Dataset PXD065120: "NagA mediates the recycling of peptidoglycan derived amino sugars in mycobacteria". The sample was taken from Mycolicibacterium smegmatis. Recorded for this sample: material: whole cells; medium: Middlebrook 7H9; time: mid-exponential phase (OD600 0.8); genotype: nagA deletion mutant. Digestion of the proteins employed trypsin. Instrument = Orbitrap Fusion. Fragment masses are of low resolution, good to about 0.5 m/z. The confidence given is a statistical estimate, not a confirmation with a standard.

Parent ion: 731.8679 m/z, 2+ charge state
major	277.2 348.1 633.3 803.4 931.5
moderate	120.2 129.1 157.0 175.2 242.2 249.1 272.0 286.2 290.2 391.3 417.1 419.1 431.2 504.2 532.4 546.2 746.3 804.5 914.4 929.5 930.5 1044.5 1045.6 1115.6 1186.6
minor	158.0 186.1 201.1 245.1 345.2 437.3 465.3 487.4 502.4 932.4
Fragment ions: y1 +R = 175.2; y3 +QQ = 431.2; y4 +D = 546.2; y5 +S = 633.3; y6 +L = 746.3; y7 +G = 803.4; y8 +Q = 931.5; y9 +L = 1044.5; y10 +A = 1115.6; y11 +A = 1186.6; b2 +FE = 277.2; b3 +A = 348.1; b4 +A = 419.1; b5 +L = 532.4; y1-H2O = 157.0; y2-NH3 = 286.2; y8-NH3 = 914.4; a2 = 249.1; a4 = 391.3; y7 13C = 804.5; y8 13C = 932.4; y9 13C = 1045.6
Sequence: FEAALQGLSDQQR
Estimated confidence: firm
Modified residues: none | Theoretical neutral mass: 1461.7212 Da | Error: +0.0 ppm | Intensity explained: 71% | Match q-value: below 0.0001 | Protein: Linear gramicidin synthetase subunit D (mps2, Q3L891) | Precursor neutral mass: 1461.721 Da | Stretches of unproven order: F1-E2